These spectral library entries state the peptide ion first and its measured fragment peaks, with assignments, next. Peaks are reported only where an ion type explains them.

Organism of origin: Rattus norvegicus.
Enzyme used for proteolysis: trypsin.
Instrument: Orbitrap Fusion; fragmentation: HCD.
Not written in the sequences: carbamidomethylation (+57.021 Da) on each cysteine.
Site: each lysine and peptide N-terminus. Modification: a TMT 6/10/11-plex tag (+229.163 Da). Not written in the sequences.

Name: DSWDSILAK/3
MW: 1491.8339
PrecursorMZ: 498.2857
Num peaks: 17
159.091 6 immonium W
230.170 33 whole tag
345.198 14 b(1)
376.276 60 y(1)
404.235 6 a(2)
432.229 21 b(2)
447.313 100 y(2)
560.397 61 y(3)
590.314 10 a(3)
618.309 14 b(3)
733.336 99 b(4)
792.373 13 a(5)
802.357 41 b(5)-H2O
820.368 57 b(5)
905.457 10 a(6)
915.441 4 b(6)-H2O
933.454 8 b(6)
Est. probability: 0.99

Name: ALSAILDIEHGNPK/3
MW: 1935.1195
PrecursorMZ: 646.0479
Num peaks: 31
195.087 10 int HG
201.123 6 int LS
229.118 5 int LD
230.170 42 whole tag
249.098 7 int EH-H2O
267.109 8 int EH
273.212 6 a(1)
301.207 17 b(1)
309.130 8 int HGN
342.202 3 int ILD
376.276 27 y(1)
386.297 3 a(2)
391.230 17 y(5)++
414.292 15 b(2)
473.329 100 y(2)
483.313 5 b(3)-H2O
501.324 22 b(3)
544.366 8 a(4)
554.351 8 b(4)-H2O
570.346 4 y(3)-NH3
572.361 66 b(4)
587.372 14 y(3)
644.393 49 y(4)
657.450 7 a(5)
685.445 54 b(5)
781.452 13 y(5)
798.529 15 b(6)
910.494 4 y(6)
913.556 82 b(7)
1026.640 10 b(8)
1155.682 14 b(9)
Est. probability: 0.99

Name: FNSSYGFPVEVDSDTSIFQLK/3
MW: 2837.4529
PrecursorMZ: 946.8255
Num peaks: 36
120.081 51 immonium F
136.076 15 immonium Y
169.133 49 int PV-CO
183.113 9 int SI-H2O
197.128 27 int PV
201.123 9 int SI
203.066 6 int DS
230.170 67 whole tag
276.134 6 int FQ
326.171 40 int PVE
349.244 7 a(1)
376.276 75 y(1)
377.239 15 b(1)
425.239 10 int PVEV
489.360 50 y(2)
491.282 16 b(2)
540.267 8 int PVEVD
550.318 8 a(3)
578.314 19 b(3)
600.392 11 y(3)-NH3
617.419 28 y(3)
637.351 11 a(4)
647.335 15 b(4)-H2O
665.345 39 b(4)
764.486 47 y(4)
800.414 16 a(5)
810.398 8 b(5)-H2O
828.409 32 b(5)
877.571 8 y(5)
885.429 100 b(6)
964.601 9 y(6)
1004.503 60 a(7)
1032.498 78 b(7)
1065.651 8 y(7)
1228.619 9 b(9)
1357.661 7 b(10)
Est. probability: 0.99

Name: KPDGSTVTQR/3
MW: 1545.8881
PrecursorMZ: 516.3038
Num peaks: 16
158.092 8 y(1)-NH3
175.119 29 y(1)
230.170 100 whole tag
294.218 19 b(1)++
387.199 7 y(3)-NH3
400.258 51 b(3)++
472.285 11 b(5)++
510.300 8 precursor-H2O+++
513.803 14 b(6)-H2O++
522.808 35 b(6)++
572.343 13 b(7)++
587.429 7 b(1)
613.863 7 b(8)-H2O++
730.387 6 y(7)-H2O
748.395 59 y(7)
960.475 48 y(9)
Est. probability: 0.99

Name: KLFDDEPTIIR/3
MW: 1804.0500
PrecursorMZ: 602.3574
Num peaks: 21
158.092 7 y(1)-NH3
175.119 45 y(1)
230.170 32 whole tag
271.176 8 y(2)-NH3
288.203 10 y(2)
294.218 21 b(1)++
350.760 16 b(2)++
424.294 7 b(3)++
473.292 10 b(4)-NH3++
481.808 44 b(4)++
539.321 100 b(5)++
599.387 53 y(5)
652.369 22 b(7)++
693.887 32 b(8)-H2O++
702.892 32 b(8)++
710.419 8 y(6)-H2O
728.429 41 y(6)
843.456 21 y(7)
958.482 10 y(8)
1105.550 12 y(9)
1218.635 14 y(10)
Est. probability: 0.99

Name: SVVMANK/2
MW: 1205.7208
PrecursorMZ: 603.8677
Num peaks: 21
230.170 100 whole tag
289.207 16 a(1)
317.202 47 b(1)
376.276 27 y(1)
388.276 24 a(2)
398.261 6 b(2)-H2O
416.271 55 b(2)
473.292 3 y(2)-NH3
487.345 11 a(3)
490.319 23 y(2)
515.340 51 b(3)
561.357 26 y(3)
594.864 3 precursor-H2O++
618.385 5 a(4)
646.380 38 b(4)
689.422 3 a(5)
692.397 33 y(4)
717.417 17 b(5)
791.465 21 y(5)
831.460 9 b(6)
890.534 9 y(6)
Est. probability: 0.99